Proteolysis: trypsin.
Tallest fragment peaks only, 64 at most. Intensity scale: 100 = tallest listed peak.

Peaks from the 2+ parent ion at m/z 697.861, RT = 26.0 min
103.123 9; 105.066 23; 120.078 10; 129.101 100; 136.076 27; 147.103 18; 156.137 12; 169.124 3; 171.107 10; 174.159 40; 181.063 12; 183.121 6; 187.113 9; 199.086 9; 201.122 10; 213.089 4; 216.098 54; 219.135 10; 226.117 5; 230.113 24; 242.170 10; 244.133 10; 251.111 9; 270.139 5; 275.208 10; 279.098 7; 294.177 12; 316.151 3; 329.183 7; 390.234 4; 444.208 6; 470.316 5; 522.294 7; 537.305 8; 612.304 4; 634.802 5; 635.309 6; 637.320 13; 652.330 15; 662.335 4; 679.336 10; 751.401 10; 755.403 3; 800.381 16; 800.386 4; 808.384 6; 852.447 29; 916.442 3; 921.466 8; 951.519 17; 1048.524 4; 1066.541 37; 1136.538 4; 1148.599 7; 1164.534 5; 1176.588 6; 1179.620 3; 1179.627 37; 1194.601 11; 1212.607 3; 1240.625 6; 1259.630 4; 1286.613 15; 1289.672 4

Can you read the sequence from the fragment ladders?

A precursor at m/z 697.861 with charge 2+ means a neutral mass of 1393.707 Da.

Here is the y series, read from the C-terminus and starting from water plus a proton (19.018):
y2 275.208: +256.190 = tentatively K + K
y3 390.234: +115.026 = D
y4 537.305: +147.071 = F
y5 652.330: +115.025 = D
y6 751.401: +99.071 = V
y7 852.447: +101.046 = T
y8 951.519: +99.072 = V
y9 1066.541: +115.022 = D
y10 1179.627: +113.086 = L/I
Step from the final y ion to the whole peptide (MH+): 215.09 = a gap that fits N + T, or Q + S (order open)

Stepping through the b ions from the N-terminus, beginning from a proton (1.007):
b2 216.098: +215.091 = a gap that fits N + T, or Q + S (order open)
b3 329.183: +113.085 = L/I
b4 444.208: +115.025 = D

Putting the steps together: [215.091 Da]LDVTVDFD[256.190 Da]. This is not a full sequence. Each L may be isoleucine.

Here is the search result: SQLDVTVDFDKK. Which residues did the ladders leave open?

215.091 = SQ (calculated 215.091)
256.190 = KK (calculated 256.190)
The whole peptide comes to 1393.709 Da, against 1393.707 measured.

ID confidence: firm
Assignments: 129.101 y1-H2O+; 216.098 b2+; 275.208 y2+; 316.151 internal-DVT; 329.183 b3+; 390.234 y3+; 444.208 b4+; 537.305 y4+; 635.309 y5-NH3+; 652.330 y5+; 751.401 y6+; 852.447 y7+; 951.519 y8+; 1048.524 y9-H2O+; 1066.541 y9+; 1179.627 y10+; 1289.672 y11-H2O+